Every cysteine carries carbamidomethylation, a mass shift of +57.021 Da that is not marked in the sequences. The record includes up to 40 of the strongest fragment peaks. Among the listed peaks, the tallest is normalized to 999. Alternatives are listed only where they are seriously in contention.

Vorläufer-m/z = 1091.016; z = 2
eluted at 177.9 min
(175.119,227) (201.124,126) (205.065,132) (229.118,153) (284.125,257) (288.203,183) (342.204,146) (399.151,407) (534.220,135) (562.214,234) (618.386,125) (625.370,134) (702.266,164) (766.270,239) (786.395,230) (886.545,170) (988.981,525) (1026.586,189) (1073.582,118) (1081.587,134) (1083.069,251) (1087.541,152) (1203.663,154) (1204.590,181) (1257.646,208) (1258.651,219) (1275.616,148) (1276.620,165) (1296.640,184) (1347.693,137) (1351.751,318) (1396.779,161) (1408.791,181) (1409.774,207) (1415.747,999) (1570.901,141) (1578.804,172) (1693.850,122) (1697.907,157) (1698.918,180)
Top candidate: GM(+15.99)PADDYPDLPM(+15.99)VESGLTLK
How sure: 90%
Elemental formula: C94H149N21O34S2
Explained intensity: 46%
Bonds covered: 6 of 19
Precursor neutral mass: 2180.017 Da
Ions assigned: 1415.747 (y13), 988.981 (y18^2), 399.151 (int PADD), 1351.751 (y13-CH4SO), 284.125 (int PAD), 766.270 (b7), 562.214 (int PADDY), 1026.586 (y10-CH4SO), 1578.804 (y14), 1203.663 (y11), 205.065 (b2), 618.386 (y6), 1693.850 (y15)

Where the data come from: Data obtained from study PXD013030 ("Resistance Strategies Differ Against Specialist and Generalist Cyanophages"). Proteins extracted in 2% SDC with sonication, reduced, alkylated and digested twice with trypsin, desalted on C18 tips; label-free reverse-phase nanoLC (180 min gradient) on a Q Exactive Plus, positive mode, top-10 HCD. The sample: organism: Synechococcus; treatment: cyanophage infection. The enzyme used for digestion was trypsin. Fragmentation: HCD.